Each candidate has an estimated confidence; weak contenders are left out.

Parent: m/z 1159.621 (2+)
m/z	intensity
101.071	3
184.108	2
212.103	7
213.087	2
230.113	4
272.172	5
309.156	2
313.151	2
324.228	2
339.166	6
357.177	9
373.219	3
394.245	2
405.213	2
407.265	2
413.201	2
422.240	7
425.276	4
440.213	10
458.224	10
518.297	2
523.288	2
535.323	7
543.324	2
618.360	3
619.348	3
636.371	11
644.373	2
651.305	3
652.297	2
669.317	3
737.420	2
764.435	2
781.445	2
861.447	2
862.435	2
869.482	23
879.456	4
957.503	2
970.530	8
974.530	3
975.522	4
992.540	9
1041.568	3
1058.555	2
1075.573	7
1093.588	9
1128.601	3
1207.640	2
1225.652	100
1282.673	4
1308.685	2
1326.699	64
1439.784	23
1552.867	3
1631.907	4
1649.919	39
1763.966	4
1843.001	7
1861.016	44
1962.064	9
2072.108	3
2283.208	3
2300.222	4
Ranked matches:
1. EVQTPNPLLTPSATPGATGLTPR (very strong)
PTMs: none
Chemical formula: C101H168N28O34
Calculated mass: 2317.2278 Da
Intensity explained: 93%
Peak labels:
101.071	3	immonium Q
184.108	2	int PN-28
212.103	7	int PN
213.087	2	n/a
230.113	4	int QT
272.172	5	y(2)
309.156	2	int PNP
313.151	2	int TPN
324.228	2	int PLL
339.166	6	b(3)-18
357.177	9	b(3)
373.219	3	y(3)
394.245	2	n/a
405.213	2	n/a
407.265	2	n/a
413.201	2	n/a
422.240	7	int PNPL
425.276	4	int PLLT
440.213	10	b(4)-18
458.224	10	b(4)
518.297	2	n/a
523.288	2	n/a
535.323	7	int PNPLL
543.324	2	y(5)
618.360	3	n/a
619.348	3	n/a
636.371	11	int PNPLLT
644.373	2	y(6)
651.305	3	b(6)-18
652.297	2	b(6)-17
669.317	3	b(6)
737.420	2	n/a
764.435	2	n/a
781.445	2	n/a
861.447	2	b(8)-18
862.435	2	b(8)-17
869.482	23	y(9)
879.456	4	b(8)
957.503	2	n/a
970.530	8	y(10)
974.530	3	b(9)-18
975.522	4	b(9)-17
992.540	9	b(9)
1041.568	3	y(11)
1058.555	2	n/a
1075.573	7	b(10)-18
1093.588	9	b(10)
1128.601	3	y(12)
1207.640	2	y(13)-18
1225.652	100	y(13)
1282.673	4	n/a
1308.685	2	y(14)-18
1326.699	64	y(14)
1439.784	23	y(15)
1552.867	3	y(16)
1631.907	4	y(17)-18
1649.919	39	y(17)
1763.966	4	y(18)
1843.001	7	y(19)-18
1861.016	44	y(19)
1962.064	9	y(20)
2072.108	3	y(21)-18
2283.208	3	n/a
2300.222	4	n/a

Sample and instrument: Sample organism: Nicotiana benthamiana. Sample conditions: material: leaf nuclear fractions and isolated Cajal bodies; extract: fluorescence-activated sorted nuclei and particles, crosslink reversed; method: label-free, Orbitrap Exploris 480, top20 HCD; pooled peak list. The digestion used trypsin. Fragment m/z values are singly charged equivalents where a charge could be assigned, and as recorded otherwise.